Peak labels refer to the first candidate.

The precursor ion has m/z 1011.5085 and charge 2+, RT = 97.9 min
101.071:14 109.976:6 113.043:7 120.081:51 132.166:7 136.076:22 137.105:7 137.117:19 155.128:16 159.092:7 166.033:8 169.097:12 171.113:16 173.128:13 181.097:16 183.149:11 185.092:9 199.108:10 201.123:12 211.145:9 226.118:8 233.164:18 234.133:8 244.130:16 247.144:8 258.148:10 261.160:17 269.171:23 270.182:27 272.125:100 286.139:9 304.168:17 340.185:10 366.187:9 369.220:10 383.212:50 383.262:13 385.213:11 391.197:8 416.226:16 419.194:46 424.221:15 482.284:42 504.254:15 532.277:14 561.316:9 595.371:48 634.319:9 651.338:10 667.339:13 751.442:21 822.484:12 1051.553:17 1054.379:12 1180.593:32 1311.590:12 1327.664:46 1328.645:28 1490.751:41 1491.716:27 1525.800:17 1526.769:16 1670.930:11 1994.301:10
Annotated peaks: 120.081 -> imm F | 136.076 -> imm Y | 137.117 -> y1-H2O | 155.128 -> y1 | 233.164 -> int(FL-CO) | 244.130 -> a3 | 247.144 -> int(VF) | 261.160 -> int(FL) | 269.171 -> y2 | 270.182 -> int(GVI) | 272.125 -> b3 | 304.168 -> int(GVF) | 366.187 -> y3-NH3 | 383.212 -> y3 | 391.197 -> a4 | 419.194 -> b4 | 424.221 -> int(FLY) | 482.284 -> y4 | 532.277 -> b5 | 595.371 -> y5 | 751.442 -> y7 | 822.484 -> y8 | 1051.553 -> y10 | 1180.593 -> y11 | 1327.664 -> y12 | 1490.751 -> y13
First choice: DGVFLYFEDNAGVIVNNK[Label:13C(6)15N(2)]
Est. probability: 99%
Mods: a heavy SILAC label on K18
Precursor error: +1.9 ppm
Matched intensity: 62%
Bonds covered: 13 of 17
Source protein: Large ribosomal subunit protein uL14 (RPL23, P62829)
Protein's organism: Homo sapiens
Precursor neutral mass: 2021.002 Da

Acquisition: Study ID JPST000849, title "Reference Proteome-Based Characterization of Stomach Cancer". This sample is of Homo sapiens origin. Sample conditions: strain: SNU-1; material: cells; health: stomach cancer; fraction: fraction 7. The enzyme used for digestion was trypsin. The peptide ions were fragmented by HCD; the mass spectrometer was Q Exactive.